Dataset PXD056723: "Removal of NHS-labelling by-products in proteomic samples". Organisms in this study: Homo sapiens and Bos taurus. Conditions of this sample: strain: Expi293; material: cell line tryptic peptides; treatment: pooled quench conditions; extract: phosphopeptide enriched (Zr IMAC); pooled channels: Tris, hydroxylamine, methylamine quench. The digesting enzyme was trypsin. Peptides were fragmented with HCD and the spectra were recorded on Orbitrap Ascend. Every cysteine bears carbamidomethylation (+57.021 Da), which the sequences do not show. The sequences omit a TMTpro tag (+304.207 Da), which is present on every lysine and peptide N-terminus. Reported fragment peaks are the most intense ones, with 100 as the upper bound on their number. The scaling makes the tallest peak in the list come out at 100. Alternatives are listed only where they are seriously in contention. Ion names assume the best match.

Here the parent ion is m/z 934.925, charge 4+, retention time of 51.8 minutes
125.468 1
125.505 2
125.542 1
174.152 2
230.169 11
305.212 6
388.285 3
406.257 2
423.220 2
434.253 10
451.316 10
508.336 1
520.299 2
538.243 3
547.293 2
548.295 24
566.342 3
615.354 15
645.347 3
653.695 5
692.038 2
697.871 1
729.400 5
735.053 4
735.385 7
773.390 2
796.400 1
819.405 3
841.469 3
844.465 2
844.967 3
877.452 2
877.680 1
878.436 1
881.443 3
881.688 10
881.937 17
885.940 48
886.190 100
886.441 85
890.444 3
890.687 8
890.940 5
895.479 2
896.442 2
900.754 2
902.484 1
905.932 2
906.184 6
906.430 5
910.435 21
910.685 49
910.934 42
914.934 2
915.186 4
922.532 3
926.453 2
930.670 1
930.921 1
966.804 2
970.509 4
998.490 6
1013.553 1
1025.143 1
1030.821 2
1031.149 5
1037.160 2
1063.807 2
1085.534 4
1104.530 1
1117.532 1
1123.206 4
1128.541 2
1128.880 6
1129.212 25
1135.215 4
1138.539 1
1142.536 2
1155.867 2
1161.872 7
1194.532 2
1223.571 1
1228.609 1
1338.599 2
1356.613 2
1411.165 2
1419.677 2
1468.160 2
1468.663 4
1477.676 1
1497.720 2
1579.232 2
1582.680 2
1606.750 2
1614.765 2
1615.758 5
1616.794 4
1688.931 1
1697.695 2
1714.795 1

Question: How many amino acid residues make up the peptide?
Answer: It contains 23 residues.

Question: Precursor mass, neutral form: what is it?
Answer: 3735.671 Da, obtained as 4 × (m/z − 1.00728).

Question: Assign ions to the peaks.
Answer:
y1 451.32
y2 566.34
y3 729.40
y6 1013.55
y10²⁺ 922.53
y10³⁺ 615.35
y11³⁺ 653.70
y12³⁺ 692.04
y13³⁺ 735.05
y14³⁺ 773.39
y21³⁺ 1063.81
b1 434.25
b2 548.30
b3 645.35
b5 841.47
b6 970.51
b7 1085.53
y9-NH3²⁺ 697.87
a1 406.26
a2 520.30
precursor-H3PO4⁴⁺ 910.44
precursor-NH3⁴⁺ 930.67
intact tag 305.21
y13³⁺+i 735.39
precursor-H3PO4⁴⁺+i 910.69
precursor-H3PO4⁴⁺+2i 910.93
precursor-NH3⁴⁺+i 930.92

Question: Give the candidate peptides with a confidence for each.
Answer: {"ENPPVEDS[+79.9663]S[+79.9663]DEDDKRNQGNLYDK": "confident, 98%"}

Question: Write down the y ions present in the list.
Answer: y1, y2, y3, y6, y10, y11, y12, y13, y14 and y21.

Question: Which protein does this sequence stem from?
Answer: Dolichyl-diphosphooligosaccharide--protein glycosyltransferase subunit STT3B (STT3B, Q8TCJ2, Homo sapiens), residues 491 to 513.

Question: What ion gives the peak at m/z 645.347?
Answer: At m/z 645.347 the ion is b3, which denotes the first 3 residues (ENP), charge 1+.

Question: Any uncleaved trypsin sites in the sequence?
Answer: The count is 2, after K14 and R15.